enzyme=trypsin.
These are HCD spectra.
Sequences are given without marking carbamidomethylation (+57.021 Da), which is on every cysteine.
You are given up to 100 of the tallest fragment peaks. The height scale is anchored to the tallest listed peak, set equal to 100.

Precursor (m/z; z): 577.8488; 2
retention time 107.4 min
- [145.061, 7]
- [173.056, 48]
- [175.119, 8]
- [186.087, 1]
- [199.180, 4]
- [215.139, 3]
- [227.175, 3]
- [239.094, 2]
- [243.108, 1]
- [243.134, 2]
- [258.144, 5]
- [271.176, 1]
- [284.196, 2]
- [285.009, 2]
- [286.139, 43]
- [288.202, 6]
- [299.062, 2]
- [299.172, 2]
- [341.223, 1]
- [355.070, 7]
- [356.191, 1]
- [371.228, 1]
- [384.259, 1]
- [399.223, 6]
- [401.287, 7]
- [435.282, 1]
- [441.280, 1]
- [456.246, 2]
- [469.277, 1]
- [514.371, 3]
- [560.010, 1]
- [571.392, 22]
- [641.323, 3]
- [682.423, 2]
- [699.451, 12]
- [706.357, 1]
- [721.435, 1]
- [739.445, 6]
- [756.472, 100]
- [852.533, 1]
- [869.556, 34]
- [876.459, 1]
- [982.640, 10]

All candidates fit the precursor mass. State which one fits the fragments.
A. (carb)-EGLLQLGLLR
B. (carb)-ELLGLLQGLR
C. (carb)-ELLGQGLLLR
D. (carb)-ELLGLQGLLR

(carb)-ELLGQGLLLR, candidate C. For the b and y ions, the match counts are 8 for A, 12 for B, 15 for C and 12 for D.

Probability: 0.99
Peak annotations: 145.061 a1 | 173.056 b1 | 175.119 y1 | 186.087 internal GQ | 199.180 internal LL-CO | 227.175 internal LL | 243.108 internal GQG | 258.144 a2 | 271.176 y2-NH3 | 284.196 internal LLG | 286.139 b2 | 288.202 y2 | 299.172 internal LGQ | 356.191 internal LGQG | 371.228 a3 | 384.259 y3-NH3 | 399.223 b3 | 401.287 y3 | 435.282 y8^2+ | 456.246 b4 | 514.371 y4 | 571.392 y5 | 641.323 b6 | 682.423 y6-NH3 | 699.451 y6 | 739.445 y7-NH3 | 756.472 y7 | 852.533 y8-NH3 | 869.556 y8 | 982.640 y9